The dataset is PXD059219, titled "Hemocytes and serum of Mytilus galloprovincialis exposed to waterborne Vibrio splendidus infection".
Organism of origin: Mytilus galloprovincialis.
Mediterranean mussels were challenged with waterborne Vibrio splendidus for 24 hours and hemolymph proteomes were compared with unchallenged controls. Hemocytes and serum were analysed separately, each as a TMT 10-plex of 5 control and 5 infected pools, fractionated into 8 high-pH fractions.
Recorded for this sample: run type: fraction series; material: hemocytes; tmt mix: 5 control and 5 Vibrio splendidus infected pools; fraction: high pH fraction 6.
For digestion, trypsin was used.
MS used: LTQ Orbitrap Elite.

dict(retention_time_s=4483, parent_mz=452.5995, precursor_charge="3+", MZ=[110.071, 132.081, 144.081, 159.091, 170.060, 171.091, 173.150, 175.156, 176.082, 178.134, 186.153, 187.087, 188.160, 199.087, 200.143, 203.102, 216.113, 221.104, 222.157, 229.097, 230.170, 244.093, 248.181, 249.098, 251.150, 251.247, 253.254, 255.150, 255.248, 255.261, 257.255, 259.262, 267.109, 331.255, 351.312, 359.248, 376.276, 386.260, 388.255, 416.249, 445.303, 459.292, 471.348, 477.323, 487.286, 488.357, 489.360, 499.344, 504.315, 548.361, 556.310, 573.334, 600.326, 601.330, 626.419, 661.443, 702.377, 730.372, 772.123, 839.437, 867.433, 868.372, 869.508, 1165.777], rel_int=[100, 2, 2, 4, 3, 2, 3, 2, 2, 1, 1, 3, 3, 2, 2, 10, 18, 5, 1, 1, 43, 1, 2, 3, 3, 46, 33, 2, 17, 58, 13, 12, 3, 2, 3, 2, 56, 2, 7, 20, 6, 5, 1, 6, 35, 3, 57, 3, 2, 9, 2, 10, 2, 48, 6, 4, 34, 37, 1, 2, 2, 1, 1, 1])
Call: [TMT6plex]-WANEHLK[TMT6plex]
How sure: high, 99%
Next best: -
Mass error: +0.3 ppm
Intensity explained: 62%
Bonds covered: 6 of 6
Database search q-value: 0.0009
Precursor neutral mass: 1354.777 Da
Peak assignments:
* 376.276 = y1
* 489.360 = y2
* 626.419 = y3
* 869.508 = y5
* 416.249 = b1
* 487.286 = b2
* 601.330 = b3
* 730.372 = b4
* 867.433 = b5
* 359.248 = y1-NH3
* 471.348 = y2-H2O
* 388.255 = a1
* 459.292 = a2
* 573.334 = a3
* 702.377 = a4
* 839.437 = a5
* 244.093 = internal NE
* 249.098 = internal EH-H2O
* 251.150 = internal HL
* 267.109 = internal EH
* 110.071 = immonium H
* 159.091 = immonium W
* 230.170 = cleaved tag